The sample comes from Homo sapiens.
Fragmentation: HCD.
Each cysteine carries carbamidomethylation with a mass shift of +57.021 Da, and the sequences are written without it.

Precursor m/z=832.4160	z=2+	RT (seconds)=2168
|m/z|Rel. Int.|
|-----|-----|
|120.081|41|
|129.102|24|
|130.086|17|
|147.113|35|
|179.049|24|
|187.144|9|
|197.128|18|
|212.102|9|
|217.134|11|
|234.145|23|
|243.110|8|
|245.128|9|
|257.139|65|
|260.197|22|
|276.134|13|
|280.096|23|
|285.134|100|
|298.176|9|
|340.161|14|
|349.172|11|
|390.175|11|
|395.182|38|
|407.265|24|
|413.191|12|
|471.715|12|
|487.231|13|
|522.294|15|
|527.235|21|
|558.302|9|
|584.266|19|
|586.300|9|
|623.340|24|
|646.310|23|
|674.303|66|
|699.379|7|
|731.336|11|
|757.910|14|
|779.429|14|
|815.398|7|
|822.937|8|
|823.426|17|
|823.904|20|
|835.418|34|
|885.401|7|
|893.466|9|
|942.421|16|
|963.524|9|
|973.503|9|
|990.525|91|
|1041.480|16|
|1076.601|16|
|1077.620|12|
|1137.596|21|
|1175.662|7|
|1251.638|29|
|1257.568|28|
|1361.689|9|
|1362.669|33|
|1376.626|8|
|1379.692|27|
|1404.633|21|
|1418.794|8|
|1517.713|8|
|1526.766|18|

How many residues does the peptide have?
Number of residues: 14.

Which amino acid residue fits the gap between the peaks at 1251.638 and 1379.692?
That is a gap of 128.054, so it matches glutamine (Q) (residue mass 128.059).

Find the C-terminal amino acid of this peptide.
Lysine [K].

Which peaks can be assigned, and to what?
120.081 -> imm. F, 129.102 -> y1-H2O+, 130.086 -> y1-NH3+, 147.113 -> y1+, 212.102 -> PN internal, 217.134 -> FP-CO internal, 243.110 -> QN internal, 245.128 -> FP internal, 257.139 -> a2+, 260.197 -> y2+, 276.134 -> FQ internal, 285.134 -> b2+, 390.175 -> FQN internal, 395.182 -> b3-H2O+, 407.265 -> y3+, 413.191 -> b3+, 471.715 -> b8++, 487.231 -> QNFP internal, 522.294 -> y4+, 527.235 -> b4+, 584.266 -> PNGVTD internal, 623.340 -> y5+, 646.310 -> a5+, 674.303 -> b5+, 779.429 -> y7+, 823.904 -> precursor-NH3++, 885.401 -> b7+, 893.466 -> y8+, 942.421 -> b8+, 973.503 -> y9-NH3+, 990.525 -> y9+, 1041.480 -> b9+, 1137.596 -> y10+, 1251.638 -> y11+, 1257.568 -> b11+, 1361.689 -> y12-H2O+, 1362.669 -> y12-NH3+, 1379.692 -> y12+, 1404.633 -> b12+, 1517.713 -> b13+, 1526.766 -> y13+

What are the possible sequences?
HFQNFPNGVTDFIK - confident, 99%